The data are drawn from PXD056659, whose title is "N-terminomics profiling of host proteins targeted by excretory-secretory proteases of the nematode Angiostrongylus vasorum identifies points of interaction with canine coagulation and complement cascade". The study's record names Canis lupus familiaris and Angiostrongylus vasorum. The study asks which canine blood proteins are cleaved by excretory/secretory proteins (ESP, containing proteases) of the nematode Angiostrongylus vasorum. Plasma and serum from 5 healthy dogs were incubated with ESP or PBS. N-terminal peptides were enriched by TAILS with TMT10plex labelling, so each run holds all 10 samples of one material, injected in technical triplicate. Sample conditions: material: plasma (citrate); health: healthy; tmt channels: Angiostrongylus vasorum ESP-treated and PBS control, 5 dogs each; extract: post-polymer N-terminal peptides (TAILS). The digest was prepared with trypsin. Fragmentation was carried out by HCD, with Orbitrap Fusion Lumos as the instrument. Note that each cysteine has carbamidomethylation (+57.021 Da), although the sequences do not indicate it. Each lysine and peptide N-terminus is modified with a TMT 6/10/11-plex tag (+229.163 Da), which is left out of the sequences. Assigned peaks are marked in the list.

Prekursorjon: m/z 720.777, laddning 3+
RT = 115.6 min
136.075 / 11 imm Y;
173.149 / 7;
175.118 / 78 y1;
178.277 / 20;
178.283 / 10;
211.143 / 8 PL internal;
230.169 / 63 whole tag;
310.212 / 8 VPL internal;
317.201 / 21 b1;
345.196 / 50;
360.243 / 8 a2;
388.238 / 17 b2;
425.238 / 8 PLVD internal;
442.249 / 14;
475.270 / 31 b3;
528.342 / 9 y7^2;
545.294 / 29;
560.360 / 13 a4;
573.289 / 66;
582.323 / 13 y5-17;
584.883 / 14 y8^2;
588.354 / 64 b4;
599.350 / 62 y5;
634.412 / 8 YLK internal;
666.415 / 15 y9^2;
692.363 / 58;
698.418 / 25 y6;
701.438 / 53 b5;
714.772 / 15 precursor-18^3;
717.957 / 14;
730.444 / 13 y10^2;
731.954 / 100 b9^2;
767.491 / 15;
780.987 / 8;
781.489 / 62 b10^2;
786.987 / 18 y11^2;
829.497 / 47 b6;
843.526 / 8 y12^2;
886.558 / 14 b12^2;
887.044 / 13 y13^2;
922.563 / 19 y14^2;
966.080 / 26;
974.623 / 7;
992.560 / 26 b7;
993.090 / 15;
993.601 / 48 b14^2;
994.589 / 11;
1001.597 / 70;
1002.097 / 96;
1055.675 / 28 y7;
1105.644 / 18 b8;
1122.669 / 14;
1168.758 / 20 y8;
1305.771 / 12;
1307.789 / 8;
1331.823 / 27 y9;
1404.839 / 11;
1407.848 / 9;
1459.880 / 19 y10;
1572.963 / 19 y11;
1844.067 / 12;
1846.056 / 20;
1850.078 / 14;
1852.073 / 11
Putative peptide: SASILQYLKVPLVDR
Match confidence: near certain, 99%
Close rivals: none found
Modifications: only the fixed ones
Molecular formula: C94[13C]8H172N22[15N]2O26
Monoisotopic mass: 2159.3084 Da
Share of listed intensity explained: 62%
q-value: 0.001
Protein match: Coagulation factor IX (F9, P19540)
Position in protein: 356-370
Observed mass: 2159.309 Da